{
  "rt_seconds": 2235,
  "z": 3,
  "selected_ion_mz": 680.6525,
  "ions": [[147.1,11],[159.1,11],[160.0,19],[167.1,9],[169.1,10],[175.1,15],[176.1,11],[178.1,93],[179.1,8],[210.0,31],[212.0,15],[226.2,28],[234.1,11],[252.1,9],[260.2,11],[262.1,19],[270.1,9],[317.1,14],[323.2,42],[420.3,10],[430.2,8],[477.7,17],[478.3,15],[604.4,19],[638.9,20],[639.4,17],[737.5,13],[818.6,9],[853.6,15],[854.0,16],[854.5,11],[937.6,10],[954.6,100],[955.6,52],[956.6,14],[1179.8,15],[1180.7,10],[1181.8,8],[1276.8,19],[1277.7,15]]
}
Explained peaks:
954.6	y9
477.7	y9 2+
1179.8	y11 +PK
1276.8	y12 +P
638.9	y12 2+
853.6	y16 2+
604.4	b6
937.6	y9-NH3
317.1	b3-H2O
147.1	a2
175.1	b2 or y1
955.6	y9 iso1
1180.7	y11 iso1
1277.7	y12 iso1
Candidate peptides:
1. SSC[+57.0215]PATC[+57.0215]PPKPPTC[+57.0215]APGVR [90%]
Mods: carbamidomethylation on C3, carbamidomethylation on C7 and carbamidomethylation on C14 | Elemental formula: C84H138N26O27S3 | Theoretical neutral mass: 2038.9387 Da | Error: -1.5 ppm | Matched intensity: 42% | Backbone bonds with an ion: 5 of 18 | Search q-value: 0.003 | Neutral mass: 2038.936 Da | Order not shown by the fragments: S1-C3, P4-T6, P9-K10, P11-R19

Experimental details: Enzyme: trypsin. Which fragmentation method? HCD. Fragments were measured at unit resolution, so match them within 0.5 m/z.